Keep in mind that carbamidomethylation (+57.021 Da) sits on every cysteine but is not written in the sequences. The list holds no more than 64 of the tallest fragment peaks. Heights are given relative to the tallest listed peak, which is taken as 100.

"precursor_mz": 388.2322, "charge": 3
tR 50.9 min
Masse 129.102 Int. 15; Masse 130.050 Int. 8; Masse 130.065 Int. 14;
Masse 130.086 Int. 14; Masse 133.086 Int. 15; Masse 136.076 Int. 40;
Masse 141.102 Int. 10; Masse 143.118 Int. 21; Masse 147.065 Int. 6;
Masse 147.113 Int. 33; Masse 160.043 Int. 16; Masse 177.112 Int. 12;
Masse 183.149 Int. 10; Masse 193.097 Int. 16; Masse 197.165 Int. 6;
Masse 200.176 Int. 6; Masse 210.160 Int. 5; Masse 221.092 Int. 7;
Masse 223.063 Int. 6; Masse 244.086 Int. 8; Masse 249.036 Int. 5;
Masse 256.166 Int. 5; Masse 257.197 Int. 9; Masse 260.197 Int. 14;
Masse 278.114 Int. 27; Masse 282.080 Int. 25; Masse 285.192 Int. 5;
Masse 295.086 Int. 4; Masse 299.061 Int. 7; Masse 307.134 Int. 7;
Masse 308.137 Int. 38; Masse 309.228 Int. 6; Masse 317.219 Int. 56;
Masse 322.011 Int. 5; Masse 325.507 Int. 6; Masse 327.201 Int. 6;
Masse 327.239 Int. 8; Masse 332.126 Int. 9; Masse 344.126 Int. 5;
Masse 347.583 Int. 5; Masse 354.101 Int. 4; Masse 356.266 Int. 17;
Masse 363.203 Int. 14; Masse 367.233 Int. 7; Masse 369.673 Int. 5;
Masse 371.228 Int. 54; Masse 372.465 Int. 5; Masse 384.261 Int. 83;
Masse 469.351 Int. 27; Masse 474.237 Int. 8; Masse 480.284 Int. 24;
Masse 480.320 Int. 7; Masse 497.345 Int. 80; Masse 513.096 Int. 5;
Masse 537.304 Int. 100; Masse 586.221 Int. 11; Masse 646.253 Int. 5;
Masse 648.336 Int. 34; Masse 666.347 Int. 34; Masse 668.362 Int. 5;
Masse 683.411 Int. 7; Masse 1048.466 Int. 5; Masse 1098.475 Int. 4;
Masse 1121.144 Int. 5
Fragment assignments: 147.113 y(1) +K | 260.197 y(2) +I | 317.219 y(3) +G | 480.284 y(4) +Y | 537.304 y(5) +G | 666.347 y(6) +E | 327.239 b(3) +KVV | 384.261 b(4) +G | 497.345 b(5) +L | 683.411 b(7) +EG | 129.102 y(1)-H2O | 130.086 y(1)-NH3 | 648.336 y(6)-H2O | 210.160 b(2)-H2O | 309.228 b(3)-H2O | 367.233 b(4)-NH3 | 480.320 b(5)-NH3 | 200.176 a(2) | 356.266 a(4) | 469.351 a(5) | 193.097 int. GY-CO | 221.092 int. GY | 256.166 int. VVG | 278.114 int. GYG | 136.076 imm. Y
Top candidate: KVVGLEGYGIK (0.99)
Modifications: none
Monoisotopic mass: 1161.6758 Da
Precursor mass error: -0.8 ppm
Intensity explained: 63%
Bonds covered: 8 of 10
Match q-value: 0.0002
Protein: Riboflavin biosynthesis protein RibBA (ribA, A0A916KMV6)
Taxon: Dehalococcoides mccartyi

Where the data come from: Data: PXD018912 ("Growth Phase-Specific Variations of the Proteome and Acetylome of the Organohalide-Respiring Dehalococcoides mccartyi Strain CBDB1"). Sampled organism(s): Dehalococcoides mccartyi CBDB1. Recorded for this sample: strain: CBDB1; material: cells; medium: carbonate-buffered synthetic medium with acetate, hydrogen and 1,2,3-trichlorobenzene. The protease used was trypsin.